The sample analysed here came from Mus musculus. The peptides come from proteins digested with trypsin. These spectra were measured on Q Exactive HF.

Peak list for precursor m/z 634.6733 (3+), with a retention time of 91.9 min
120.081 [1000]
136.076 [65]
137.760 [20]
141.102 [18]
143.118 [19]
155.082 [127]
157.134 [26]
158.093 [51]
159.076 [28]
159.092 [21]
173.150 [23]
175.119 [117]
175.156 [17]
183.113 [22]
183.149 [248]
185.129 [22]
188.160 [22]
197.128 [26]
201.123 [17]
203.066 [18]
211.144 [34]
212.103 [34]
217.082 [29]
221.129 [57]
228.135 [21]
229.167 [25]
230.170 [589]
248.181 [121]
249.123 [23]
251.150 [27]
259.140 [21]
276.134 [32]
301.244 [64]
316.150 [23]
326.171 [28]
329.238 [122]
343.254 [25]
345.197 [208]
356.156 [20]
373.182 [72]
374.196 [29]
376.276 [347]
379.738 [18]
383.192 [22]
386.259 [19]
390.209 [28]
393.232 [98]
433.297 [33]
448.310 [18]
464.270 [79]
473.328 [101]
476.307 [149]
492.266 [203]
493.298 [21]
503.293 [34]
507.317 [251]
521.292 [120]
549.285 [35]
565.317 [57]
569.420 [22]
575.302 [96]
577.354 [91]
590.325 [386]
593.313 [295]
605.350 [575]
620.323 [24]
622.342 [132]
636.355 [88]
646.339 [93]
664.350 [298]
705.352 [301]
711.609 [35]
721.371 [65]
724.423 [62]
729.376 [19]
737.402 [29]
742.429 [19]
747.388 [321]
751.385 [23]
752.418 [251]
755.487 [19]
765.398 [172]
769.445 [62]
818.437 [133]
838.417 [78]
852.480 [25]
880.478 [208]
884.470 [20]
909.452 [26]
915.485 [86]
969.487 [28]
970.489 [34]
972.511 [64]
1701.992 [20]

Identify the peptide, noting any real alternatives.
[TMT6plex]-VFEFQLASEDMK[TMT6plex]
Assignment confidence: 99%

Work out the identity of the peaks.
y1 at 376.276 | y2 at 507.317 | y3 at 622.342 | y4 at 751.385 | y5 at 838.417 | y6 at 909.452 | b1 at 329.238 | b2 at 476.307 | b3 at 605.350 | b4 at 752.418 | b5 at 880.478 | a1 at 301.244 | a2 at 448.310 | a3 at 577.354 | a4 at 724.423 | a5 at 852.480 | immonium F at 120.081 | tag ion at 230.170

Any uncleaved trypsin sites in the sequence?
None were missed.

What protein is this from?
3-alpha-hydroxysteroid dehydrogenase type 1 (Akr1c14, Q91WT7), residues 283 to 294.

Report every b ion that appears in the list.
b1, b2, b3, b4 and b5.

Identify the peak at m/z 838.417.
What appears at m/z 838.417 is y5, namely the last 5 residues (SEDMK), charge 1+.